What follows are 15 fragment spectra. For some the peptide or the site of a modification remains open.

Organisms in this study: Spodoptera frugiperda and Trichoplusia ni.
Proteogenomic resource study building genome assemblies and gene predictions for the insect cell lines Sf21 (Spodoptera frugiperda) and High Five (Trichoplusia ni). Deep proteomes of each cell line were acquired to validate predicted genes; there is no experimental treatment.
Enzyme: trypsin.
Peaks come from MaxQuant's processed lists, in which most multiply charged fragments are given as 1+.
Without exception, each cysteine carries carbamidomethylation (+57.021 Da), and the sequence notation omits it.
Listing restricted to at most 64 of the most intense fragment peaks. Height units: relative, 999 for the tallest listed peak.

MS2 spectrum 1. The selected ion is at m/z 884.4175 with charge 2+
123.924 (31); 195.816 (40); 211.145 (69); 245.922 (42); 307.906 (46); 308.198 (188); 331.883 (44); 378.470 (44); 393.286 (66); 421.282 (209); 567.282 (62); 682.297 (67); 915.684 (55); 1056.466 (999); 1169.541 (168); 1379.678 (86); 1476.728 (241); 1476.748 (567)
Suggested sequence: SGM(+15.99)PPIIPNYDTSMTK
Confidence: 90%
Lower-ranked matches: none
Elemental formula: C76H122N18O26S2; Backbone bonds with an ion: 6 of 15; Protein match: Leukotriene A-4 hydrolase isoform X1 (LOC113504874, A0A7E5WQX7); Observed mass: 1766.820 Da; Stretches of unproven order: S1-M3, P5-I6, P8-Y10, T12-K16
Peaks accounted for: 211.15 is PI internal, 308.20 is PPI internal, 421.28 is PPII internal, 567.28 is y5, 682.30 is y6, 1056.47 is y9, 1169.54 is y10, 1379.68 is y12, 1476.75 is y13

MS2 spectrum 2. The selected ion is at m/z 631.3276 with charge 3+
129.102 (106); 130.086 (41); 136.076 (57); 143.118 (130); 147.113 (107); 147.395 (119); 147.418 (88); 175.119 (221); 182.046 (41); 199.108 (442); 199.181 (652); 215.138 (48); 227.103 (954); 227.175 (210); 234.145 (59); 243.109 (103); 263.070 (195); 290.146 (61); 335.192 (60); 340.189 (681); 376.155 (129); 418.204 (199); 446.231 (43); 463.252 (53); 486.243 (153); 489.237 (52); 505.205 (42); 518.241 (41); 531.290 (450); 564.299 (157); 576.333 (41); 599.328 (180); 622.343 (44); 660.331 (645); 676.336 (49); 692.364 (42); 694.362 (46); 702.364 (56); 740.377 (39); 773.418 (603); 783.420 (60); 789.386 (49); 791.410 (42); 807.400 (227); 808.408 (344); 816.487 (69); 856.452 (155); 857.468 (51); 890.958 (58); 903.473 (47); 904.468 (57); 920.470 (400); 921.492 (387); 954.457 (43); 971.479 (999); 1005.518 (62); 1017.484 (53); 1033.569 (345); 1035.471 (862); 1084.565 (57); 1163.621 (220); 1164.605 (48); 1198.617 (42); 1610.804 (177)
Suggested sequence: EIRPSMVASLNLYNER
Confidence: 85%
Lower-ranked matches: something else (confidence 15%)
Elemental formula: C81H134N24O26S; Backbone bonds with an ion: 5 of 15; Protein match: Tetraspanin (LOC113504488, A0A7E5WPA2); Observed mass: 1890.961 Da; Stretches of unproven order: E1-S9, L12-Y13, N14-E15
Peaks accounted for: 136.08 is imm Y, 175.12 is y1, 215.14 is a2, 418.20 is y3, 486.24 is b9^2, 676.34 is y5-H2O, 694.36 is y5, 808.41 is y6, 903.47 is y7-H2O, 904.47 is y7-NH3, 921.49 is y7, 954.46 is b9-NH3, 971.48 is b9, 1084.57 is b10, 1198.62 is b11

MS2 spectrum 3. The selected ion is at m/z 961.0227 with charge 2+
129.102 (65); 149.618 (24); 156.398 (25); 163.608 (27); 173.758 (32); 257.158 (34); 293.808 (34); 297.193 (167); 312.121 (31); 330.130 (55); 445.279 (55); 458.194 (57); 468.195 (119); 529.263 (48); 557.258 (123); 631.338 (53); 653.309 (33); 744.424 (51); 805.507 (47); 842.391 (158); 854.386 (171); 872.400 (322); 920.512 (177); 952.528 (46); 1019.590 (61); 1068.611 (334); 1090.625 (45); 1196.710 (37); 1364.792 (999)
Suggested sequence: EEAAGVPAKPQVLADVAQK
Confidence: 90%
Lower-ranked matches: none
Elemental formula: C84H141N23O28; Backbone bonds with an ion: 8 of 18; Protein match: Protein PTCD3 homolog, mitochondrial-like (LOC113508484, A0A7E5X4M0); Observed mass: 1920.031 Da; Stretches of unproven order: E1-A3, A4-G5, P7-A8, P10-V12, A14-D15, V16-K19
Peaks accounted for: 129.10 is y1-H2O, 297.19 is PAK internal, 312.12 is b3-H2O, 330.13 is b3, 445.28 is y4, 458.19 is b5, 529.26 is a6, 557.26 is b6, 631.34 is y6, 744.42 is y7, 952.53 is precursor-NH3^2, 1068.61 is y10, 1196.71 is y11, 1364.79 is y13

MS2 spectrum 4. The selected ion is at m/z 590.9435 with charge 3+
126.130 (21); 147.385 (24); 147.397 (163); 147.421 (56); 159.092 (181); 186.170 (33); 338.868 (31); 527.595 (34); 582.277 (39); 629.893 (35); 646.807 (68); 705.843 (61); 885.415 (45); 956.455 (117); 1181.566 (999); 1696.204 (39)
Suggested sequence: SSWTQPQASEHNDRK
Confidence: 90%
Lower-ranked matches: none
Elemental formula: C73H111N25O27; Backbone bonds with an ion: 4 of 14; Protein match: Uncharacterized protein LOC113497753 (LOC113497753, A0A7E5VY40); Observed mass: 1769.809 Da; Stretches of unproven order: S1-W3, T4-Q5, P6-Q7, S9-K15
Peaks accounted for: 159.09 is imm W, 582.28 is y10-H2O^2, 646.81 is y11-NH3^2, 705.84 is y12^2, 885.42 is y7, 956.46 is y8, 1181.57 is y10

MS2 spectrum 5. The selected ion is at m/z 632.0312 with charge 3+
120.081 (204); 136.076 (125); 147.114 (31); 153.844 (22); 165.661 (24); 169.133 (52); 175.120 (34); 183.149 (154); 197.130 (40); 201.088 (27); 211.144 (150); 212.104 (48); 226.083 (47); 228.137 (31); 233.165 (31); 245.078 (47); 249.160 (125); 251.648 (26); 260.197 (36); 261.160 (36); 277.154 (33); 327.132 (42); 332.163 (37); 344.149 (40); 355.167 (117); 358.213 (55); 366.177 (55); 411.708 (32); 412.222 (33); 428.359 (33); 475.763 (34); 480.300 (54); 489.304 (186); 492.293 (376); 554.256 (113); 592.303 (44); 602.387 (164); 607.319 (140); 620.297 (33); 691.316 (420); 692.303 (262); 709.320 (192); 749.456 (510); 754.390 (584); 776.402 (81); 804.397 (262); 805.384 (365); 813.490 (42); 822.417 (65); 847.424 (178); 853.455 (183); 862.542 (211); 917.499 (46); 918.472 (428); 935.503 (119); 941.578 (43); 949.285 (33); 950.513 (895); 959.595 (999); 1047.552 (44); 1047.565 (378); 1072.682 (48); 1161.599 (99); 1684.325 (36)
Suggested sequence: QNTIDHLLPLFLTQLK
Confidence: 99%
Lower-ranked matches: none
Elemental formula: C88H144N22O24; Backbone bonds with an ion: 9 of 15; Protein match: Protein phosphatase PP2A regulatory subunit A (LOC113494680, A0A7E5VKT5); Observed mass: 1893.072 Da; Stretches of unproven order: Q1-H6, T13-Q14
Peaks accounted for: 120.08 is imm F, 147.11 is y1, 183.15 is LP-CO internal, 211.14 is LP internal, 226.08 is b2-NH3, 233.17 is LF-CO internal, 260.20 is y2, 261.16 is LF internal, 327.13 is b3-NH3, 355.17 is b6^2, 358.21 is PLF internal, 366.18 is IDH internal, 411.71 is b7^2, 480.30 is y8^2, 489.30 is y4, 554.26 is b5-H2O, 602.39 is y5, 691.32 is b6-H2O, 692.30 is b6-NH3, 709.32 is b6, 749.46 is y6, 804.40 is b7-H2O, 805.38 is b7-NH3, 822.42 is b7, 862.54 is y7, 917.50 is b8-H2O, 918.47 is b8-NH3, 935.50 is b8, 941.58 is y8-H2O, 959.60 is y8, 1072.68 is y9

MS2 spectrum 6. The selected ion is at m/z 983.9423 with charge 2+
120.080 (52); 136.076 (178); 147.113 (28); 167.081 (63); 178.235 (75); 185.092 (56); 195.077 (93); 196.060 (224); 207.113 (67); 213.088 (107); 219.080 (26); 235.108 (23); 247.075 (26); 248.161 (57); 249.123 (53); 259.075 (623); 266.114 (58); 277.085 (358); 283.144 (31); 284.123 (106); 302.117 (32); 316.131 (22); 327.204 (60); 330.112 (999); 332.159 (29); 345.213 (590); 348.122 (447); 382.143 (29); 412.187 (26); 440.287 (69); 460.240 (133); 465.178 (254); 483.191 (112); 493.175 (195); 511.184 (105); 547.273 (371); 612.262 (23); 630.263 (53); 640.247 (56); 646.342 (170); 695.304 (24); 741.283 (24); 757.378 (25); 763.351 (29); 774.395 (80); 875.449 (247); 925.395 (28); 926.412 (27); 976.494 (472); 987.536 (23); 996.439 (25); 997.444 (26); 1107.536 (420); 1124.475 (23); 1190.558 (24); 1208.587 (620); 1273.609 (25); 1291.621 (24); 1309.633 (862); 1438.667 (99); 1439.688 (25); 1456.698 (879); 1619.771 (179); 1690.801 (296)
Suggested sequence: EM(+15.99)AYFTTMTTQVSDPTK
Confidence: 99%
Lower-ranked matches: none
Elemental formula: C84H131N19O31S2; Backbone bonds with an ion: 15 of 16; Protein match: dihydrofolate reductase (LOC113504124, A0A7E5WNX6); Observed mass: 1965.870 Da; Stretches of unproven order: E1-M2
Peaks accounted for: 120.08 is imm F, 136.08 is imm Y, 147.11 is y1, 207.11 is AY-CO internal, 213.09 is b2-CH4SO, 219.08 is M(+15.99)A internal, 235.11 is AY internal, 248.16 is y2, 249.12 is FT internal, 259.08 is b2-H2O, 277.09 is b2, 284.12 is b3-CH4SO, 327.20 is y3-H2O, 330.11 is b3-H2O, 345.21 is y3, 348.12 is b3, 382.14 is M(+15.99)AY internal, 412.19 is YFT internal, 460.24 is y4, 483.19 is a4, 493.18 is b4-H2O, 511.18 is b4, 547.27 is y5, 640.25 is b5-H2O, 646.34 is y6, 695.30 is b6-CH4SO, 757.38 is y7-NH3, 774.40 is y7, 875.45 is y8, 976.49 is y9, 1107.54 is y10, 1208.59 is y11, 1291.62 is y12-H2O, 1309.63 is y12, 1456.70 is y13, 1619.77 is y14, 1690.80 is y15

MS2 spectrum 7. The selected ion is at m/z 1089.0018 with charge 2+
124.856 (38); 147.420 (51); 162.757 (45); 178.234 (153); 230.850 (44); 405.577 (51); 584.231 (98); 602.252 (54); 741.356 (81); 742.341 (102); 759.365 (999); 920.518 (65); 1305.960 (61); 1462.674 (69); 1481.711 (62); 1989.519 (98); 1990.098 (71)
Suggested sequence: EGTENALSNNTTSVPSNNAEK
Confidence: 60%
Lower-ranked matches: something else (confidence 40%)
Observed mass: 2175.989 Da
Peaks accounted for: 584.23 is b6-H2O, 602.25 is b6, 741.36 is y7-H2O, 742.34 is y7-NH3, 759.37 is y7, 1462.67 is y14

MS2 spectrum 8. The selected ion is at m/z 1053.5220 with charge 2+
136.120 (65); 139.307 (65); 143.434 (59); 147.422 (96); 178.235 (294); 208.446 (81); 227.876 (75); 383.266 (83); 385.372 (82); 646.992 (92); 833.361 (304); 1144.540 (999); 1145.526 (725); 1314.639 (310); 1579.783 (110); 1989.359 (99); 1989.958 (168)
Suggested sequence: LVPSMTYGLPLTPQADSCR
Confidence: 60%
Lower-ranked matches: something else (confidence 40%)
Observed mass: 2105.029 Da
Peaks accounted for: 833.36 is y7, 1144.54 is y10, 1314.64 is y12

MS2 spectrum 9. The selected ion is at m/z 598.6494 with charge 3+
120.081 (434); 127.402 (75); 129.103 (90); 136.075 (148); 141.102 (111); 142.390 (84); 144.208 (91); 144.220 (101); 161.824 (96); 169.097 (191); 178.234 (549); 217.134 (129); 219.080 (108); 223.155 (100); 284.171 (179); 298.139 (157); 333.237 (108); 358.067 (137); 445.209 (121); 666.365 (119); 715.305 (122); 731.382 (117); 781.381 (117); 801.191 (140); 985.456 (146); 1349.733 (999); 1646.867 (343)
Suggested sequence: FPAEPAQYAHALTLHK
Confidence: 60%
Lower-ranked matches: something else (confidence 40%)
Observed mass: 1792.926 Da
Peaks accounted for: 120.08 is imm F, 129.10 is y1-H2O, 136.08 is imm Y, 141.10 is PA-CO internal, 169.10 is PA internal, 217.13 is a2, 284.17 is y2, 298.14 is PAE internal, 445.21 is b4, 666.37 is y12-H2O^2, 731.38 is y13-NH3^2, 1349.73 is y12, 1646.87 is y15

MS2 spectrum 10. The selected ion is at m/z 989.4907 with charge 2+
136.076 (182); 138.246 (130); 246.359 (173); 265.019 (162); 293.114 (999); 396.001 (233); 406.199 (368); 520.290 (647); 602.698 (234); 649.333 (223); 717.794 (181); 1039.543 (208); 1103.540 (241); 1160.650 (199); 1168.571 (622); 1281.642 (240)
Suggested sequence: YELVQIEGM(+15.99)IHEPTFR
Confidence: 90%
Lower-ranked matches: none
Elemental formula: C89H136N22O27S; Backbone bonds with an ion: 5 of 15; Observed mass: 1976.967 Da; Stretches of unproven order: Y1-E2, V4-E7, G8-H11, P13-R16
Peaks accounted for: 136.08 is imm Y, 293.11 is b2, 406.20 is b3, 520.29 is y4, 649.33 is y5, 1039.54 is y9-CH4SO, 1103.54 is y9, 1168.57 is y10-CH4SO

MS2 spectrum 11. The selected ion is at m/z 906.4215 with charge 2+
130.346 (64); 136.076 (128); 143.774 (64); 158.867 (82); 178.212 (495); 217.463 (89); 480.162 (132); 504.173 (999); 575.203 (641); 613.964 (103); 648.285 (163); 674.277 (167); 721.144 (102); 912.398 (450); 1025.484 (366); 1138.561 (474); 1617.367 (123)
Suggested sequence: (-17.03)-QNYDAVLLTYGAEEDK
Confidence: 90%
Lower-ranked matches: none
Elemental formula: C80H118N18O30; Backbone bonds with an ion: 6 of 15; Protein match: NADPH:adrenodoxin oxidoreductase, mitochondrial (LOC113492602, A0A7E5VCB2); Observed mass: 1810.828 Da; Stretches of unproven order: Q1-D4, T9-Y10, G11-K16
Peaks accounted for: 136.08 is imm Y, 504.17 is b4, 575.20 is b5, 648.29 is y6, 674.28 is b6, 912.40 is y8, 1025.48 is y9, 1138.56 is y10

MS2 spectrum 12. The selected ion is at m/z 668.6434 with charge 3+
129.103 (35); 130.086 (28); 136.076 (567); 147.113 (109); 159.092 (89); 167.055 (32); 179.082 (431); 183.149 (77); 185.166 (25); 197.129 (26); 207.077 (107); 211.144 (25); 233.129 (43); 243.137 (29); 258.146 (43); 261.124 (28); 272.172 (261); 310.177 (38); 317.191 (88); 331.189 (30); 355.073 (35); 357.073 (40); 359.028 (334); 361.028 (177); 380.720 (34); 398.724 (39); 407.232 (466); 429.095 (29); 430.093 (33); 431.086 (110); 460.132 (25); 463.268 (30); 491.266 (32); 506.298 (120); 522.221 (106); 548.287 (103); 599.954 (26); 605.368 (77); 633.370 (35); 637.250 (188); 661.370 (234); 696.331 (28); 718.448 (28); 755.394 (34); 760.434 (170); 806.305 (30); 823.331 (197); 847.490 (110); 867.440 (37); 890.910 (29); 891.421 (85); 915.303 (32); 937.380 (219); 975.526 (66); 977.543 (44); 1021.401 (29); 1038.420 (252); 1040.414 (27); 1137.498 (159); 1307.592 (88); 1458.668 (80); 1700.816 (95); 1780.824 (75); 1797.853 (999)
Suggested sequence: EYNDDDYLEEIVVPYK
Confidence: 99%
Lower-ranked matches: none
Elemental formula: C91H130N18O33; Backbone bonds with an ion: 8 of 15; Protein match: ATP-dependent RNA helicase (LOC113494392, A0A7E5VJX9); Observed mass: 2002.908 Da; Stretches of unproven order: E1-Y7, L8-E9
Peaks accounted for: 129.10 is y1-H2O, 130.09 is y1-NH3, 136.08 is imm Y, 147.11 is y1, 310.18 is y2, 407.23 is y3, 460.13 is NDDD internal, 506.30 is y4, 605.37 is y5, 718.45 is y6, 847.49 is y7, 915.30 is b7

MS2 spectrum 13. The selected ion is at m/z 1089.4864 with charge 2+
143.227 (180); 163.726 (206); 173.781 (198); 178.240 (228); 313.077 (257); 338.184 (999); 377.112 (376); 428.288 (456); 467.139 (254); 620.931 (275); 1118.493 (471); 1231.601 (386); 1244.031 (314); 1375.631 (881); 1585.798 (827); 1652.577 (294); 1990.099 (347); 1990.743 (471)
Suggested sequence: SECESPIGSISSLSQYDYR
Confidence: 90%
Lower-ranked matches: none
Elemental formula: C91H140N24O36S; Backbone bonds with an ion: 6 of 18; Protein match: Josephin-2 (LOC113504535, A0A7E5WPI2); Observed mass: 2176.958 Da; Stretches of unproven order: S1-C3, E4-S5, P6-I7, G8-S9, S11-D17, Y18-R19
Peaks accounted for: 338.18 is y2, 377.11 is b3, 1118.49 is y9, 1231.60 is y10, 1375.63 is y12, 1585.80 is y14

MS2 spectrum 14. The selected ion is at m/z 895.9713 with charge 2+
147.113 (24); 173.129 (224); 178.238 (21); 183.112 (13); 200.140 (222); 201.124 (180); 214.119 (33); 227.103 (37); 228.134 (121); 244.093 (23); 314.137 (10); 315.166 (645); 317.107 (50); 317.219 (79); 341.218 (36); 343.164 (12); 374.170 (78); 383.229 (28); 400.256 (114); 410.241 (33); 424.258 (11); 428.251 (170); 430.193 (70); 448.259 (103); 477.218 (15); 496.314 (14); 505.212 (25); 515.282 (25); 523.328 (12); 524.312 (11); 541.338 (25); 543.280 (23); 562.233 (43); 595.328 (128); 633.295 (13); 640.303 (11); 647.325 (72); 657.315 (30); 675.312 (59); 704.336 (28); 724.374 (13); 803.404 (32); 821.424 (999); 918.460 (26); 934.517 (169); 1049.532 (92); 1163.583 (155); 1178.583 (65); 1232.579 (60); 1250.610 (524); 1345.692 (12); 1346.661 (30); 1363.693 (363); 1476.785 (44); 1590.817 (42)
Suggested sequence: TVNILSNDIPEFMGLK
Confidence: 99%
Lower-ranked matches: none
Elemental formula: C80H131N19O25S; Backbone bonds with an ion: 13 of 15; Protein match: FAD-dependent oxidoreductase domain-containing protein 1 (LOC113501368, A0A7E5WCZ6); Observed mass: 1789.928 Da; Stretches of unproven order: T1-V2, G14-L15
Peaks accounted for: 147.11 is y1, 173.13 is a2, 183.11 is b2-H2O, 200.14 is NI-CO internal, 201.12 is b2, 214.12 is VN internal, 227.10 is PE internal, 228.13 is NI internal, 315.17 is b3, 317.22 is y3, 341.22 is NIL internal, 343.16 is NDI internal, 374.17 is PEF internal, 400.26 is a4, 410.24 is b4-H2O, 428.25 is b4, 430.19 is LSND internal, 448.26 is y4, 505.21 is PEFM internal, 523.33 is b5-H2O, 524.31 is b5-NH3, 541.34 is b5, 562.23 is PEFMG internal, 595.33 is y5, 724.37 is y6, 821.42 is y7, 934.52 is y8, 1049.53 is y9, 1163.58 is y10, 1250.61 is y11, 1345.69 is y12-H2O, 1346.66 is y12-NH3, 1363.69 is y12, 1476.79 is y13, 1590.82 is y14

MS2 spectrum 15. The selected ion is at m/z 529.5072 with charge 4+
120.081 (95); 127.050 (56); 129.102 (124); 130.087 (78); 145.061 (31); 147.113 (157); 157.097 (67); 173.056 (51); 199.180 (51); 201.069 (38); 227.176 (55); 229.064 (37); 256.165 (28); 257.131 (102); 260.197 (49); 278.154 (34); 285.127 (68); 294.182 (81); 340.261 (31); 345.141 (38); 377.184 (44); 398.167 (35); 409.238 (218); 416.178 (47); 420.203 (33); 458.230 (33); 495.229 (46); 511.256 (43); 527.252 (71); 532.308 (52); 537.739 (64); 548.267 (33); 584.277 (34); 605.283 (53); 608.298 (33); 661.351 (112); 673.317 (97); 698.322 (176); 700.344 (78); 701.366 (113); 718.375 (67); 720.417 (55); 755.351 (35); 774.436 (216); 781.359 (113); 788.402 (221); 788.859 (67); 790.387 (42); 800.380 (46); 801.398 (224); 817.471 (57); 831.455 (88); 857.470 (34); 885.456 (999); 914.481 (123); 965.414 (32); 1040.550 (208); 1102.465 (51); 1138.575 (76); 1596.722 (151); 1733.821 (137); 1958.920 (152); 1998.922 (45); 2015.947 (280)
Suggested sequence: VGPQHQAGSDSHLTGMAFFK
Confidence: 99%
Lower-ranked matches: none
Elemental formula: C93H139N27O28S; Backbone bonds with an ion: 9 of 19; Observed mass: 2114.000 Da; Stretches of unproven order: P3-Q4, H5-D10, S11-H12, G15-F18
Peaks accounted for: 120.08 is imm F, 129.10 is a2, 130.09 is y1-NH3, 147.11 is y1, 157.10 is b2, 294.18 is y2, 700.34 is y6, 801.40 is y7, 914.48 is y8, 1138.58 is y10, 1733.82 is y16, 1958.92 is y18, 1998.92 is y19-NH3, 2015.95 is y19